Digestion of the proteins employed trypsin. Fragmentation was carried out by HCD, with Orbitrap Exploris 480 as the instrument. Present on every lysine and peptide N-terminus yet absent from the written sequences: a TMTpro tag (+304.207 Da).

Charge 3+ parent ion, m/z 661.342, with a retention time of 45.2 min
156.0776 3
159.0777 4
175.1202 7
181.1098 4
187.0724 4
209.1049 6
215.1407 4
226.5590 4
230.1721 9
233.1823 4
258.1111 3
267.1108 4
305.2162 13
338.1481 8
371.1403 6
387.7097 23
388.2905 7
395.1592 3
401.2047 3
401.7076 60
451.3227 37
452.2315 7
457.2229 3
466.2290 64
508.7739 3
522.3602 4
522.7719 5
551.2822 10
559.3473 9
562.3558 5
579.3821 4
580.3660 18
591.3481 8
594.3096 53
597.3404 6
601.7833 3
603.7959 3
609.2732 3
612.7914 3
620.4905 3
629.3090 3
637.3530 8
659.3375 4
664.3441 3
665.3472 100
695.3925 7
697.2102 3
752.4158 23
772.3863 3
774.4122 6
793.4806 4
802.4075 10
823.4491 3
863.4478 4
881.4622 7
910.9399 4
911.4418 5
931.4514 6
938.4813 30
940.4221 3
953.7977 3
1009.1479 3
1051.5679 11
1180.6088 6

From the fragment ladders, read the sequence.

Precursor (3+) at m/z 661.342: neutral mass 1981.004 Da.

The y ions, taken from the C-terminus, build up from water plus a proton (19.018):
y1 451.3227: +432.3049 = K(+304.21)
y2 580.3660: +129.0433 = E
y3 695.3925: +115.0265 = D
y4 752.4158: +57.0233 = G
y5 881.4622: +129.0464 = E
y6 938.4813: +57.0191 = G
y7 1051.5679: +113.0866 = L/I
y8 1180.6088: +129.0409 = E
Gap from the last y ion to MH+: 801.40 = a gap that this step does not resolve

b ladder from the N-terminus, baseline proton = 1.007:
b? 594.3096: +593.3023 = possibly C + W, after taking off the terminal +304.21 (order not shown)
b? 665.3472: +71.0376 = A
b? 802.4075: +137.0603 = H
b? 931.4514: +129.0439 = E

Combined: [gap 593.3023]AHELGEGDEK. These steps give only the mass of each gap. Read L as L or I.

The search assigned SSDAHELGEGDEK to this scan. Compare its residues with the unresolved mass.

593.3023 = [TMTpro]-SSD (calculated 593.298)
Its calculated mass is 1980.989 Da, and the precursor gives 1981.004.

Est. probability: 0.99
Ions assigned:
* 159.08 = int(DA-CO)
* 181.11 = int(AH-CO)
* 187.07 = int(DA)
* 209.10 = int(AH)
* 267.11 = int(HE)
* 305.22 = intact tag
* 338.15 = int(AHE)
* 401.71 = b5++
* 451.32 = y1
* 457.22 = b6-H2O++
* 466.23 = b6++
* 522.77 = b7++
* 551.28 = b8++
* 562.36 = y2-H2O
* 580.37 = y2
* 594.31 = b3
* 637.35 = a4
* 659.34 = y9++
* 665.35 = b4
* 695.39 = y3
* 752.42 = y4
* 774.41 = a5
* 802.41 = b5
* 863.45 = y5-H2O
* 881.46 = y5
* 931.45 = b6
* 938.48 = y6
* 1051.57 = y7
* 1180.61 = y8